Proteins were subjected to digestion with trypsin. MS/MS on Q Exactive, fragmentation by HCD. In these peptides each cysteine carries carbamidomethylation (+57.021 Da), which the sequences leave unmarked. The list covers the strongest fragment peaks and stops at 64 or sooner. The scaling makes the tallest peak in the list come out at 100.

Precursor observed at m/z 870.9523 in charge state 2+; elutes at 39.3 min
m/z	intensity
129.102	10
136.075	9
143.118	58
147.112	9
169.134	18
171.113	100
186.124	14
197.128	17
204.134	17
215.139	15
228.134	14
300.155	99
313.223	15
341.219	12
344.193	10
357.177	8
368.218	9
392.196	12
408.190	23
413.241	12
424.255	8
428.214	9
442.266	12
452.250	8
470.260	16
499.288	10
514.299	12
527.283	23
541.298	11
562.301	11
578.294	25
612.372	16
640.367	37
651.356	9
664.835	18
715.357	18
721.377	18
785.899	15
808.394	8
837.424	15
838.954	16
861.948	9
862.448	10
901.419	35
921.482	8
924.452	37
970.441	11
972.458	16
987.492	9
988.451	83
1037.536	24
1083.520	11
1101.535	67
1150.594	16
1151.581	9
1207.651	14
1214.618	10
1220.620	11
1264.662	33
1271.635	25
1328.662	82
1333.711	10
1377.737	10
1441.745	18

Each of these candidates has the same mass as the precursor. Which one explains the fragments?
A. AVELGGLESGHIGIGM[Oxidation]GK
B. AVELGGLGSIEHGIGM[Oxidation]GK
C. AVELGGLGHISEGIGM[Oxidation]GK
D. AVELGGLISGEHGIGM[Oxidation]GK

D, AVELGGLISGEHGIGM[Oxidation]GK. Matches among the b and y ions: 20 for A, 21 for B, 20 for C and 23 for D.

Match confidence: 0.99
Identified fragments: y1-H2O = 129.102; a2 = 143.118; y1 = 147.112; b2 = 171.113; y2-H2O = 186.124; y2 = 204.134; internal LGG = 228.134; b3 = 300.155; internal LGGL = 341.219; y4-CH4SO = 344.193; internal ELGG = 357.177; y4 = 408.190; b4 = 413.241; a5 = 442.266; b5-H2O = 452.250; b5 = 470.260; a6 = 499.288; y6-CH4SO = 514.299; b6 = 527.283; y6 = 578.294; a7 = 612.372; b7 = 640.367; y7-CH4SO = 651.356; y14²⁺ = 664.835; y7 = 715.357; y15²⁺ = 721.377; y16²⁺ = 785.899; y9-CH4SO = 837.424; parent-CH4SO²⁺ = 838.954; parent-H2O²⁺ = 861.948; parent-H2O²⁺ M+1 = 862.448; y9 = 901.419; y10-CH4SO = 924.452; y10-H2O = 970.441; y10 = 988.451; y11-CH4SO = 1037.536; y11-H2O = 1083.520; y11 = 1101.535; y12 = 1214.618; b13 = 1220.620; y14-CH4SO = 1264.662; y13 = 1271.635; y14 = 1328.662; b14 = 1333.711; y15 = 1441.745